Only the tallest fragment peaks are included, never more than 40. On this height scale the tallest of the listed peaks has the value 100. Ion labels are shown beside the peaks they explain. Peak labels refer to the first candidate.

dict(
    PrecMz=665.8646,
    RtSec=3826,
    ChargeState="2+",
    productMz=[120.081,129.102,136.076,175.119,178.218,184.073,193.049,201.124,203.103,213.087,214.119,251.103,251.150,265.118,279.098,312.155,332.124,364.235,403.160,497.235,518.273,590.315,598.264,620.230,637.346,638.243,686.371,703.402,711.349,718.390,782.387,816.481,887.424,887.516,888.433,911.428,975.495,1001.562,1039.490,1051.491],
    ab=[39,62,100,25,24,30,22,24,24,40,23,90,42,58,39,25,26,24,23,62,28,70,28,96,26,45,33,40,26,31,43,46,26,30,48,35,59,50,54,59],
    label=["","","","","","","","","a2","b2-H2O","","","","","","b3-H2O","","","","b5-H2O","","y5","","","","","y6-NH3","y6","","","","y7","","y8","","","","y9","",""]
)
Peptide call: ETVNALISDQKL (90%)
Calculated monoisotopic mass: 1329.7140 Da | Intensity explained: 25% | Protein match: Lysine-specific demethylase 3B (KDM3B, Q7LBC6) | Location: 176-187 | Organism: Homo sapiens

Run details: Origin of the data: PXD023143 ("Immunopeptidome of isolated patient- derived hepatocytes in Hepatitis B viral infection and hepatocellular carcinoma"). organism=Homo sapiens. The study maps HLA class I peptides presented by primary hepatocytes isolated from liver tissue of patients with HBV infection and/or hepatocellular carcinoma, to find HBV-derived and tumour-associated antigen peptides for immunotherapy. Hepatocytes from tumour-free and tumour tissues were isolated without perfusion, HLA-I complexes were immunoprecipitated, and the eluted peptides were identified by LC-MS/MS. Conditions of this sample: extract: HLA-I bound peptides (immunoprecipitation). Proteolytic digestion was not part of the sample preparation. The instrument was Orbitrap Fusion Lumos, and the fragmentation method was HCD.